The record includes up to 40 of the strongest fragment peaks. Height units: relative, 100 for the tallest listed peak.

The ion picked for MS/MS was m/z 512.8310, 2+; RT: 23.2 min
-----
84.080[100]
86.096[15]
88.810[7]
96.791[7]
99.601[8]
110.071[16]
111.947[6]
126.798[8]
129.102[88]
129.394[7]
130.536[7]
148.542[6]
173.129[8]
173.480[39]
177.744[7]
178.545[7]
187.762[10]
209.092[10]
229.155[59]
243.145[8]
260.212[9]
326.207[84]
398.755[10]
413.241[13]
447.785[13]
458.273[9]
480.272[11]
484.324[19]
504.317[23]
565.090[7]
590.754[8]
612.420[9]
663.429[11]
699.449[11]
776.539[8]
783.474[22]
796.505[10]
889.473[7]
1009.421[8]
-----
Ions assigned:
imm K-NH3 84.080
imm L/I 86.096
y2 229.155
y3 326.207
b7++ 398.755
y4 413.241
internal NKKS 458.273
b4 484.324
prec-NH3++ 504.317
b5 612.420
b6 699.449
y7 783.474
b7 796.505
Best match: KLNKKSPPL (confidence 0.99)
Elemental formula: C47H85N13O12
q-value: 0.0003
Protein: C-myc promoter-binding protein (DENND4A, Q7Z401)
Location: 1235-1243
Taxon: Homo sapiens

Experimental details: Sampled organism(s): Homo sapiens. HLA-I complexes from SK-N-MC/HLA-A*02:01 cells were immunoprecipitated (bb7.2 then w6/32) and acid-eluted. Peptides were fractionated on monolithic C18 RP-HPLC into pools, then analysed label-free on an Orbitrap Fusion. Sample details: run type: fraction series; strain: SK-N-MC expressing HLA-A*02:01; material: cells; health: Ewing sarcoma; treatment: interferon gamma; dose: 100 IU/mL; time: 24 h; extract: HLA class I peptides (bb7.2 immunoprecipitation); fraction: 2. Data were acquired on peptides that had not been treated with a protease. Tandem mass spectra were obtained on Orbitrap Fusion by means of HCD fragmentation.